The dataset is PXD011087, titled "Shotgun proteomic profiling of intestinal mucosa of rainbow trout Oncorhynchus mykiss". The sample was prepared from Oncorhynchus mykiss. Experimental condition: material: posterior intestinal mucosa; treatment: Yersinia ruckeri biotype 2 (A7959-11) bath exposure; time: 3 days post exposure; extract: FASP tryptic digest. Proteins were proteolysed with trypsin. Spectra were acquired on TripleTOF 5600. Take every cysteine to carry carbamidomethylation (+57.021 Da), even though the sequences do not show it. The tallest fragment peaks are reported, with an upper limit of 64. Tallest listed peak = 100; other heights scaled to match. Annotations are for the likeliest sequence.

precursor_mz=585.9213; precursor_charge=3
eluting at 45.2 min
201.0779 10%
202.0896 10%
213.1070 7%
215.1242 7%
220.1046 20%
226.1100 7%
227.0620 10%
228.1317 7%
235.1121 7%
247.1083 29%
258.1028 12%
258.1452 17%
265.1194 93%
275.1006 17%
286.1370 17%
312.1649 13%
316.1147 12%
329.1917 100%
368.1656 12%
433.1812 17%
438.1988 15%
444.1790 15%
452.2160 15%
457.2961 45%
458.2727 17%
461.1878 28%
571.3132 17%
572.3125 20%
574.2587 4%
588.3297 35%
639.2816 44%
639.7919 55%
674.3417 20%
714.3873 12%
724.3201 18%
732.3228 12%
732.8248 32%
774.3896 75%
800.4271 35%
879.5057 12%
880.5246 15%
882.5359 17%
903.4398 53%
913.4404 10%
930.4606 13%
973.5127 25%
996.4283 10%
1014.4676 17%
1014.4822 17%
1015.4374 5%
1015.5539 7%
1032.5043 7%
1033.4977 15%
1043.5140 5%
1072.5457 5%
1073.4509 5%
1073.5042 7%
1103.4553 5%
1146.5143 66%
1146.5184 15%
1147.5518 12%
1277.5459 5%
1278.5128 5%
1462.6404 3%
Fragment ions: y3 (329.19) | a2 (265.12) | y7 (774.39) | y8 (903.44) | y4 (457.30) | y11²⁺ (639.28) | y5 (588.33) | b3-H2O (461.19) | y9-NH3 (1014.47) | b2-H2O (275.10) | y8²⁺ (452.22) | y10 (1146.52) | y3-NH3 (312.16) | int(EGE) (316.11) | y12²⁺ (732.32) | y11 (1277.55)
Assignment: EYWMDQEGEMKPGR
Conf.: 99%
Chemical formula: C75H110N20O25S2; Share of listed intensity explained: 45%; Bonds covered: 8 of 13; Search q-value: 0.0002; Order taken from the database: E1-Y2, D5-Q6, G8-E9, P12-R14